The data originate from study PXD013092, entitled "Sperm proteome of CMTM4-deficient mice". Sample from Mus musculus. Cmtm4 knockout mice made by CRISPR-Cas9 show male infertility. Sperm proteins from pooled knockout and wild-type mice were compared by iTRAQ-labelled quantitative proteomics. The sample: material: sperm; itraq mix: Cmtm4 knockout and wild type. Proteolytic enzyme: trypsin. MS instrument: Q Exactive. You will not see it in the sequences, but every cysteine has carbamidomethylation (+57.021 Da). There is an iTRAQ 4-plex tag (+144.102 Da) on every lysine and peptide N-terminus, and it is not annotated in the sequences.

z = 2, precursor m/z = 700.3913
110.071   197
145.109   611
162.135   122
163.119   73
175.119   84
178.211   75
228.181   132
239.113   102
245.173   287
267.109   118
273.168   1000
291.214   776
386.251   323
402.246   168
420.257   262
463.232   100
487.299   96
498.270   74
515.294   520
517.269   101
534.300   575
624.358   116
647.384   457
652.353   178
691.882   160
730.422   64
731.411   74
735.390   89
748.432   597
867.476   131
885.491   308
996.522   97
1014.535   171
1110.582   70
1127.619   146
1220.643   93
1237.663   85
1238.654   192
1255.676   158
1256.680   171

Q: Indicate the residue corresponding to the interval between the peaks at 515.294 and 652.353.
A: Observed 137.059, residue mass 137.059, matched to histidine (H).

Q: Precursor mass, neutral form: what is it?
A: 1398.768 Da, i.e. (m/z − 1.00728) × 2.

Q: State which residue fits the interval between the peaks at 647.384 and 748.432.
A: Peak-to-peak difference 101.048; matches threonine (T), residue mass 101.048.

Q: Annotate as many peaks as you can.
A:
* 291.214 = y1 +K
* 420.257 = y2 +E
* 534.300 = y3 +N
* 647.384 = y4 +L
* 748.432 = y5 +T
* 885.491 = y6 +H
* 1014.535 = y7 +E
* 1127.619 = y8 +I
* 273.168 = b1 +Q
* 386.251 = b2 +I
* 515.294 = b3 +E
* 652.353 = b4 +H
* 402.246 = y2-H2O
* 517.269 = y3-NH3
* 730.422 = y5-H2O
* 731.411 = y5-NH3
* 867.476 = y6-H2O
* 996.522 = y7-H2O
* 1110.582 = y8-NH3
* 498.270 = b3-NH3
* 735.390 = b5-H2O
* 245.173 = a1
* 487.299 = a3
* 624.358 = a4
* 691.882 = parent-NH3²⁺
* 239.113 = int. HT
* 267.109 = int. EH
* 110.071 = imm H
* 145.109 = intact tag

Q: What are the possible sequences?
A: QIEHTLNEK
Est. probability: 99%